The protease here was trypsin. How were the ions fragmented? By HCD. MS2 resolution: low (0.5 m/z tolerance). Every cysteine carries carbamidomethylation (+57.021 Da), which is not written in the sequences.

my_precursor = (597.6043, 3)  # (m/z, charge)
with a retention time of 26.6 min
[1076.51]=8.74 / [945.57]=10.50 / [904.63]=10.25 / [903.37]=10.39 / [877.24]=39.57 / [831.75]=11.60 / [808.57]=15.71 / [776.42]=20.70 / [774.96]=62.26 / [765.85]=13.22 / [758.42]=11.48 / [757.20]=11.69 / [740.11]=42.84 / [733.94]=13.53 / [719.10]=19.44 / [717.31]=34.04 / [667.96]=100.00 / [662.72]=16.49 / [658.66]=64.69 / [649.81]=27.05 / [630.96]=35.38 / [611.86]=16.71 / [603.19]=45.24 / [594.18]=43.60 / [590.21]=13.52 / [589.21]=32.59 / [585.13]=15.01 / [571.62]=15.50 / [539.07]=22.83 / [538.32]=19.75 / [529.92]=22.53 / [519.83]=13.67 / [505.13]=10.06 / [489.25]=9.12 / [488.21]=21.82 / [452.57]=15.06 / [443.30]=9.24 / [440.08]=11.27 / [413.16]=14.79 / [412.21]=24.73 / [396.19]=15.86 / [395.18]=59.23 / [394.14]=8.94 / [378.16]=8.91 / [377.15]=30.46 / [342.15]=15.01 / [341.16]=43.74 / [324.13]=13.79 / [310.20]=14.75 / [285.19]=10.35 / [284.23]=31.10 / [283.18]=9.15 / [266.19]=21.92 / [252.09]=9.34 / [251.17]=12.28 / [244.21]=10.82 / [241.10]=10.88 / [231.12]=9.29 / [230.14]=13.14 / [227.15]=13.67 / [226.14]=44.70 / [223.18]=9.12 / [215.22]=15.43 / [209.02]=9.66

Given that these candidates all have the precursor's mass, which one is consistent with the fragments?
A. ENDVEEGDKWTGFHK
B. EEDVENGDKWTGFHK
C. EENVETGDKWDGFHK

Best fit: A

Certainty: firm, 99%
Identified fragments: y10++ at 603.19, y12++ at 717.31, y5 at 589.21, y2 at 284.23, y2-H2O at 266.19, y4 at 488.21, y9++ at 538.32, y7++ at 452.57, y5 13C at 590.21, y14++ at 831.75, b4-H2O at 440.08, b2 at 244.21, y7 at 903.37, y4 13C at 489.25